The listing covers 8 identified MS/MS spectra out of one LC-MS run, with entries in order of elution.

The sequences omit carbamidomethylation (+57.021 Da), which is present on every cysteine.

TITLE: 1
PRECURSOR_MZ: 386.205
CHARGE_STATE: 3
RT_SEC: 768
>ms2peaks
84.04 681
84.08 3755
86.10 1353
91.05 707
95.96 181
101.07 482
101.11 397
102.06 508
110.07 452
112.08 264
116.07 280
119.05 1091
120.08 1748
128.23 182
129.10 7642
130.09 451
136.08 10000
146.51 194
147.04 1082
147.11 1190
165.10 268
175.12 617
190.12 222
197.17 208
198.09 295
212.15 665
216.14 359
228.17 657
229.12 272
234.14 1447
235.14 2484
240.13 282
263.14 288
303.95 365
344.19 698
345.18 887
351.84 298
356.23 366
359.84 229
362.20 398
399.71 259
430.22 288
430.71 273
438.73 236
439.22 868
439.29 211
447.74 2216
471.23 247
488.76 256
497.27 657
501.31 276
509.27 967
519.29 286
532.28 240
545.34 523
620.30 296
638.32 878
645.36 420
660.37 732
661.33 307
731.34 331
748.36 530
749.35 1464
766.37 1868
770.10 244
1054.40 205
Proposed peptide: YVKQEFQSK (prob. 0.99)
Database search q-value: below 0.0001
Matched peaks: 84.04 E-H2O immonium; 84.08 K-NH3 immonium; 101.07 Q immonium; 101.11 K immonium; 102.06 E immonium; 120.08 F immonium; 129.10 y1-H2O; 130.09 y1-NH3; 136.08 Y immonium; 147.11 y1; 216.14 y2-H2O; 228.17 int(VK); 234.14 y2; 235.14 a2; 263.14 b2; 344.19 y3-H2O; 345.18 y3-NH3; 356.23 int(VKQ); 362.20 y3; 438.73 y7-H2O++; 439.22 y7-NH3++; 447.74 y7++; 488.76 y8-NH3++; 497.27 y8++; 509.27 y4; 519.29 b4; 620.30 y5-H2O; 638.32 y5; 748.36 y6-H2O; 749.35 y6-NH3; 766.37 y6

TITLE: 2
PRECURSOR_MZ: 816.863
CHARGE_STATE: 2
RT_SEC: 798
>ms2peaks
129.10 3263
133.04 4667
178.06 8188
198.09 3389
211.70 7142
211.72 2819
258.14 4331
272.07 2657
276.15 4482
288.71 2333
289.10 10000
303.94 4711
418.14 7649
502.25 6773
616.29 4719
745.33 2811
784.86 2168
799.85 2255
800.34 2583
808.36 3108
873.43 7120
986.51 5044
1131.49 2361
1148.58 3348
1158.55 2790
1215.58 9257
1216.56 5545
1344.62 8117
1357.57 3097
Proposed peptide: CQEGGDIKENPEEK (prob. 0.99)
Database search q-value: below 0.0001
Matched peaks: 129.10 y1-H2O; 133.04 a1; 258.14 y2-H2O; 272.07 b2-NH3; 276.15 y2; 289.10 b2; 418.14 b3; 502.25 y4; 616.29 y5; 745.33 y6; 808.36 prec-NH3++; 873.43 y7; 986.51 y8; 1158.55 y10; 1215.58 y11; 1344.62 y12; 1357.57 b12

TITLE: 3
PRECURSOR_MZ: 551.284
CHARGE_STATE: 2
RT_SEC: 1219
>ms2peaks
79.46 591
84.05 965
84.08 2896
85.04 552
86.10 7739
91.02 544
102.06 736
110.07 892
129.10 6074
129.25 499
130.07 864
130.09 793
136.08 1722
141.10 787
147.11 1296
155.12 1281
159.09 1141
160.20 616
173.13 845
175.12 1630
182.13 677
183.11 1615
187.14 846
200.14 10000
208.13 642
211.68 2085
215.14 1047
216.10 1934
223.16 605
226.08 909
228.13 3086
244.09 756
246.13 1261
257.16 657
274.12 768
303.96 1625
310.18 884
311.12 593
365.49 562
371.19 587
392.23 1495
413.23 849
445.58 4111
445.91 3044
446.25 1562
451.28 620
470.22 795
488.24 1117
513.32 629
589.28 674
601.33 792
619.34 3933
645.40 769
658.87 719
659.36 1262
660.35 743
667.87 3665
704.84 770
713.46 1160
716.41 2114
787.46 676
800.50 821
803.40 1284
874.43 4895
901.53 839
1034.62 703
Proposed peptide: NIASDYKYK (prob. 0.99)
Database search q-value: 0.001
Matched peaks: 84.08 K-NH3 immonium; 86.10 L/I immonium; 129.10 y1-H2O; 130.09 y1-NH3; 136.08 Y immonium; 147.11 y1; 200.14 a2; 228.13 b2; 310.18 y2; 601.33 y4; 874.43 y7

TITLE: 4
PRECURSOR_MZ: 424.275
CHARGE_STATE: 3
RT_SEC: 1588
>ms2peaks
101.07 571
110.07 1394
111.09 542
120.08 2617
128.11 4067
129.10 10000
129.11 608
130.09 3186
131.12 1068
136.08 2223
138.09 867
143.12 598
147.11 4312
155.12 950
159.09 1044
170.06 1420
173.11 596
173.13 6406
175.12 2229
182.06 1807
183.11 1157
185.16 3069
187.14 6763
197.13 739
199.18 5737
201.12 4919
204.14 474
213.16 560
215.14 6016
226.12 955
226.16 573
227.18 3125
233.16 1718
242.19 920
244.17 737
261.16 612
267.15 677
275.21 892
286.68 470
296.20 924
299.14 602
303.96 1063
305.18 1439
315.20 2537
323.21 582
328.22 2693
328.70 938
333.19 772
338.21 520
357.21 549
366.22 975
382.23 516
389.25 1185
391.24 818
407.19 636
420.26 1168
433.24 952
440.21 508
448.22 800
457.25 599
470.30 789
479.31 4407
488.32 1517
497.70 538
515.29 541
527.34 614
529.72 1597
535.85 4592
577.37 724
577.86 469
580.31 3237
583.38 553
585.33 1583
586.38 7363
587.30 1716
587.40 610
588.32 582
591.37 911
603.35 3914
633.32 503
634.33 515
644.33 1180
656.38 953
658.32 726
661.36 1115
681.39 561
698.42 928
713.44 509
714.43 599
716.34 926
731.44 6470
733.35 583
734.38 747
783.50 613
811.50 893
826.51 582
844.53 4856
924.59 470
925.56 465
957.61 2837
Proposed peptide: VTLLIKDVNKK (prob. 0.99)
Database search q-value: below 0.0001
Matched peaks: 129.10 y1-H2O; 130.09 y1-NH3; 147.11 y1; 173.13 a2; 183.11 b2-H2O; 201.12 b2; 275.21 y2; 296.20 b3-H2O; 328.22 int(TLL); 357.21 int(IKD); 366.22 y6++; 389.25 y3; 470.30 y8-H2O++; 479.31 y8++; 488.32 y4; 527.34 y9-NH3++; 535.85 y9++; 577.37 y10-H2O++; 577.86 y10-NH3++; 585.33 y5-H2O; 586.38 y10++; 603.35 y5; 713.44 y6-H2O; 731.44 y6; 783.50 b7; 826.51 y7-H2O; 844.53 y7; 957.61 y8

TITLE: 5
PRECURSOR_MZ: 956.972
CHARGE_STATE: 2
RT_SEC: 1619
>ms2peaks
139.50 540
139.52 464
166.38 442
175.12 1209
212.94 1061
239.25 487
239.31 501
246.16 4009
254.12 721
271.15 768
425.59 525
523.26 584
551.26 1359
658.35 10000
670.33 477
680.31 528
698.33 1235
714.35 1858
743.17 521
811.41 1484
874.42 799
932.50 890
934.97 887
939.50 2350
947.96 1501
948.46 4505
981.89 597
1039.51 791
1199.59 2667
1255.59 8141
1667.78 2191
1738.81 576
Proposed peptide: NRVGTGEPVETDSPVEAR (prob. 0.90)
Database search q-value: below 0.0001
Matched peaks: 175.12 y1; 246.16 y2; 254.12 b2-NH3; 271.15 b2; 658.35 y6; 714.35 b7; 811.41 b8; 874.42 y8; 947.96 prec-H2O++; 948.46 prec-NH3++; 1039.51 b10; 1199.59 y11; 1255.59 b12; 1667.78 b16; 1738.81 b17

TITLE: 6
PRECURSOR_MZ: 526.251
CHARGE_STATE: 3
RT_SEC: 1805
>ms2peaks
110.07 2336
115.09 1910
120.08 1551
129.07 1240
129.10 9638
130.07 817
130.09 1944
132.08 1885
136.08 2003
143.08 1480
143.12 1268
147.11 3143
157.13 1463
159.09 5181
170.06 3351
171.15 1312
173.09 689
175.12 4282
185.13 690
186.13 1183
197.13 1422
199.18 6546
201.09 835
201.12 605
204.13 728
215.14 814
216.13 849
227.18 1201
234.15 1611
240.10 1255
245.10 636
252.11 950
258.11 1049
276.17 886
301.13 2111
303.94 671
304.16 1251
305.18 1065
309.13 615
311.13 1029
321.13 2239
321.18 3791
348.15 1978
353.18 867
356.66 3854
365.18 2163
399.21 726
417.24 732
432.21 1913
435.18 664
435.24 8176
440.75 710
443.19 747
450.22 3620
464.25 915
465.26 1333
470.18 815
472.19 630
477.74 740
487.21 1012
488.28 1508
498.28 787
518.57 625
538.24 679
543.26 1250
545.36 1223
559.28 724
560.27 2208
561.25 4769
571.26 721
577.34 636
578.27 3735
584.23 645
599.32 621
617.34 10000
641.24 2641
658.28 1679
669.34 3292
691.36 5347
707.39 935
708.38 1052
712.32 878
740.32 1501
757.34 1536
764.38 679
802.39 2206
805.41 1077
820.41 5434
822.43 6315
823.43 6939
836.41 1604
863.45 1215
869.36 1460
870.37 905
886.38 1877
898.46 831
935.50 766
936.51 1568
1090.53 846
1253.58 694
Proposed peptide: WYHNGVELQESSK (prob. 0.99)
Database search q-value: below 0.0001
Matched peaks: 110.07 H immonium; 129.10 y1-H2O; 130.09 y1-NH3; 136.08 Y immonium; 147.11 y1; 159.09 W immonium; 216.13 y2-H2O; 234.15 y2; 301.13 b4++; 309.13 int(HNG); 321.13 b5-NH3++; 321.18 y3; 432.21 y4-H2O; 435.18 b7-NH3++; 450.22 y4; 472.19 int(YHNG); 487.21 b3; 560.27 y5-H2O; 561.25 y5-NH3; 578.27 y5; 584.23 b4-NH3; 641.24 b5-NH3; 658.28 b5; 691.36 y6; 740.32 b6-NH3; 757.34 b6; 802.39 y7-H2O; 820.41 y7; 869.36 b7-NH3; 886.38 b7; 1090.53 y10

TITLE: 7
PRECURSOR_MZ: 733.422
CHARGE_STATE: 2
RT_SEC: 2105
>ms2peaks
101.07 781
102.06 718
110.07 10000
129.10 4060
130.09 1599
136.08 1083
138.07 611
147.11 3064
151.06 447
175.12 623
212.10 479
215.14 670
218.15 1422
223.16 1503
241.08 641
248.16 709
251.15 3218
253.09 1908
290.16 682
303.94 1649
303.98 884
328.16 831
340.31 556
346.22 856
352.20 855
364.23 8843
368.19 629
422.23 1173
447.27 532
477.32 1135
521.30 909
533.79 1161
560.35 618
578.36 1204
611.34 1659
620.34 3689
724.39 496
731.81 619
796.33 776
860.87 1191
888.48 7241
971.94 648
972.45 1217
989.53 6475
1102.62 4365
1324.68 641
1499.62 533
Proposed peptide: ILHLTPAQAVSSTK (prob. 0.99)
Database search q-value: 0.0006
Matched peaks: 101.07 Q immonium; 110.07 H immonium; 129.10 y1-H2O; 130.09 y1-NH3; 147.11 y1; 215.14 int(LT); 223.16 int(LH-CO); 248.16 y2; 251.15 int(LH); 346.22 b3-H2O; 352.20 int(HLT); 364.23 b3; 368.19 int(PAQA); 422.23 y4; 477.32 b4; 560.35 b5-H2O; 578.36 b5; 611.34 y12-H2O++; 620.34 y12++; 888.48 y9; 989.53 y10; 1102.62 y11

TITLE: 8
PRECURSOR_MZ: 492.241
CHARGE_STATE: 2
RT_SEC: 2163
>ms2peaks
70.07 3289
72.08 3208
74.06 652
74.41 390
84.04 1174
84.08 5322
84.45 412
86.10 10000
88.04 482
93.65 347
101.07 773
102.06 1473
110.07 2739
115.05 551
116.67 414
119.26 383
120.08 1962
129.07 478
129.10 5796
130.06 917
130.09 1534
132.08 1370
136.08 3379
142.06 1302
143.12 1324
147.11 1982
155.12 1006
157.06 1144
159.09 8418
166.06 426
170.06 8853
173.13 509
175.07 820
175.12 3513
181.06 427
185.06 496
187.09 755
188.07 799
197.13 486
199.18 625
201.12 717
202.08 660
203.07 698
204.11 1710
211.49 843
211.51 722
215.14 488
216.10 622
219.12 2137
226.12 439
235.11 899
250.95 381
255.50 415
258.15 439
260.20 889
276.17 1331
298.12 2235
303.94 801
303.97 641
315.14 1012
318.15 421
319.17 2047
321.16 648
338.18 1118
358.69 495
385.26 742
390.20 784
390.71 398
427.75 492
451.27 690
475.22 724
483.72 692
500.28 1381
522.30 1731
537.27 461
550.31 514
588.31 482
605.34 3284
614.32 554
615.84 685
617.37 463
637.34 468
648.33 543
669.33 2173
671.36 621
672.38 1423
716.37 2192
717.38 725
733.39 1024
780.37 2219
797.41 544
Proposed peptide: WQM(ox)ALYR (prob. 0.99)
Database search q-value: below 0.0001
Matched peaks: 84.04 Q-NH3 immonium; 86.10 L/I immonium; 101.07 Q immonium; 136.08 Y immonium; 159.09 W immonium; 175.12 y1; 298.12 b2-NH3; 315.14 b2; 321.16 y2-NH3; 338.18 y2; 451.27 y3; 483.72 prec-NH3++; 522.30 y4; 605.34 y5-CH4SO; 669.33 y5; 733.39 y6-CH4SO; 780.37 y6-NH3; 797.41 y6

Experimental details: Organism: Mus musculus. Digestion of the proteins employed trypsin. Mass spectrometer Q Exactive HF, fragmentation HCD.